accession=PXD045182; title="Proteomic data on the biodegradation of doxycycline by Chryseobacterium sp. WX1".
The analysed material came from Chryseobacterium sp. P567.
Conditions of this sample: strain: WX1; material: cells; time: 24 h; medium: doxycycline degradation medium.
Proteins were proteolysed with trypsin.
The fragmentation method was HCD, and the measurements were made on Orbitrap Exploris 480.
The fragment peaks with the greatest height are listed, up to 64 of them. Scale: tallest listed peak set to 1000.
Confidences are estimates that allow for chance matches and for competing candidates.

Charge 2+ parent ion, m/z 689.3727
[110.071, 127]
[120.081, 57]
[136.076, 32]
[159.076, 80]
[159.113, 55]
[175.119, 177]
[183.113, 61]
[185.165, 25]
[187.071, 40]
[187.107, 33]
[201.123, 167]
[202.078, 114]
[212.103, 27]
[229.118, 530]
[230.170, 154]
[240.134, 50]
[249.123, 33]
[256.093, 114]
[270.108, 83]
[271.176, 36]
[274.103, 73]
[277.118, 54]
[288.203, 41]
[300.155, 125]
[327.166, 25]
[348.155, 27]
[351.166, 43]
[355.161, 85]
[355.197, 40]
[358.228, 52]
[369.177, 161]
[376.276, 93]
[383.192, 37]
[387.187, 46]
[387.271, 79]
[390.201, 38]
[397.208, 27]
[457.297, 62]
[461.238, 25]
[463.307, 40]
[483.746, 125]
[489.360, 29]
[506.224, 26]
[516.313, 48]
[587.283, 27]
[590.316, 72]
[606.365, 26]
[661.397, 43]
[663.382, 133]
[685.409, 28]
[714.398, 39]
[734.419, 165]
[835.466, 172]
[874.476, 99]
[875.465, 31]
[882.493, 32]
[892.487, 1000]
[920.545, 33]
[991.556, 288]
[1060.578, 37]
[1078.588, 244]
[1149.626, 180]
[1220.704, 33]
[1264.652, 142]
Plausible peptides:
1) IDASVGTAFEVIR [99%]
Formula: C61H100N16O20 | Calculated mass: 1376.7300 Da | Error: +0.6 ppm | Matched intensity: 72% | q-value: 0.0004 | Measured neutral mass: 1376.731 Da | Residues whose order the peaks leave open: none
Ions assigned:
m/z 892.487: y8
m/z 229.118: b2
m/z 991.556: y9
m/z 1078.588: y10
m/z 1149.626: y11
m/z 175.119: y1
m/z 835.466: y7
m/z 201.123: a2
m/z 734.419: y6
m/z 369.177: b4-H2O
m/z 1264.652: y12
m/z 663.382: y5
m/z 300.155: b3
m/z 256.093: int DAS-H2O
m/z 874.476: y8-H2O
m/z 159.076: int AS
m/z 387.271: y3
m/z 274.103: int DAS
m/z 120.081: imm(F)
m/z 159.113: int SV-CO
m/z 277.118: int FE
m/z 516.313: y4
m/z 387.187: b4
m/z 288.203: y2
m/z 187.071: int DA
m/z 1060.578: y10-H2O
m/z 271.176: y2-NH3
m/z 187.107: int SV
m/z 249.123: int FE-CO
m/z 875.465: y8-NH3
m/z 348.155: int AFE